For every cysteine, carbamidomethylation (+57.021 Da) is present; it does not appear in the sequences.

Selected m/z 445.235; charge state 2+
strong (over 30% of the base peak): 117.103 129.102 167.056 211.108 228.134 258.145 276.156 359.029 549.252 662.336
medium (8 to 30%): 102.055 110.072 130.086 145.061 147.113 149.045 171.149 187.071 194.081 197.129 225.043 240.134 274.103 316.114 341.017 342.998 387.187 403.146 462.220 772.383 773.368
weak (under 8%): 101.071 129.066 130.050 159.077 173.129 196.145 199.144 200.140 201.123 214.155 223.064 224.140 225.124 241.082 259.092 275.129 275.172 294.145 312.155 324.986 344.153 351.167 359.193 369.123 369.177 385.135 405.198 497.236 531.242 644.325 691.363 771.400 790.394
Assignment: VQLSGEEK, almost certain, 99%
Mods: none; Elemental formula: C37H64N10O15; Monoisotopic mass: 888.4553 Da; Share of listed intensity explained: 56%; Backbone bonds with an ion: 7 of 7; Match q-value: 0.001; Measured neutral mass: 888.455 Da; Order not fixed by the main ion series: none
Fragment matches: {"101.071": "imm. Q", "102.055": "imm. E", "129.102": "y1-H2O", "130.086": "y1-NH3", "145.061": "int SG", "147.113": "y1", "159.077": "int GE-CO", "173.129": "int LS-CO", "187.071": "int GE", "200.140": "a2", "201.123": "int LS", "211.108": "b2-NH3", "228.134": "b2", "241.082": "int EE-H2O", "258.145": "y2-H2O", "259.092": "int EE", "274.103": "int SGE", "275.129": "y5^2+", "276.156": "y2", "316.114": "int GEE", "387.187": "y3-H2O", "403.146": "int SGEE", "405.198": "y3", "462.220": "y4", "531.242": "y5-H2O", "549.252": "y5", "644.325": "y6-H2O", "662.336": "y6", "772.383": "y7-H2O", "773.368": "y7-NH3", "790.394": "y7"}

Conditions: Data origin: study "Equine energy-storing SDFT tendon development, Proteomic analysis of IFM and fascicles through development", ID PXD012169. The material is from Equus caballus. Experimental condition: material: superficial digital flexor tendon interfascicular matrix; time: 1-2 years. Proteins were subjected to digestion with trypsin. Instrument for these spectra: Q Exactive.